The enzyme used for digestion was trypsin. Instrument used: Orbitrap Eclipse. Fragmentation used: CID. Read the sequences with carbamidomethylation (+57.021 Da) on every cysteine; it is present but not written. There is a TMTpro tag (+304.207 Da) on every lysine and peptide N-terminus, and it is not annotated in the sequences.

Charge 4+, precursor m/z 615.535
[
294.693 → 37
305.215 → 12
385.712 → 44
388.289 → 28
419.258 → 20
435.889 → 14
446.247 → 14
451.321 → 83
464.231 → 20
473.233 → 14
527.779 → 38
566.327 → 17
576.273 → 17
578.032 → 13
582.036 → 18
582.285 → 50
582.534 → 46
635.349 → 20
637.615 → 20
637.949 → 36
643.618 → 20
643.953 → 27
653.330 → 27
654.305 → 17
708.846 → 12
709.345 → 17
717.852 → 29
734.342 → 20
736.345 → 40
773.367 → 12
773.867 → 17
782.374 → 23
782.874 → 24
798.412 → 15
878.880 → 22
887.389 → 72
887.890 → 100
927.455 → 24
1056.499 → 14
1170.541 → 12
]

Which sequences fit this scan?
NFS(+79.97)YEENHYSTDHK
Probability correct: 99%

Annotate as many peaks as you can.
y2^2	294.69
tag ion	305.22
b1	419.26
y8^3	435.89
y5^2	446.25
y1	451.32
y6^2	527.78
b2	566.33
y11^3	576.27
b3-H3PO4	635.35
y8^2	653.33
b8-H3PO4^2	654.31
y9-H2O^2	708.85
y9-NH3^2	709.35
y9^2	717.85
y10-H2O^2	773.37
y10-NH3^2	773.87
y10^2	782.37
y10^2 13C	782.87
b4-H3PO4	798.41
b12-H3PO4^2	887.39
b12-H3PO4^2 13C	887.89
b5-H3PO4	927.46
b6-H3PO4	1056.50
b7-H3PO4	1170.54

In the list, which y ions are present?
y1, y2, y5, y6, y8, y9, y10 and y11.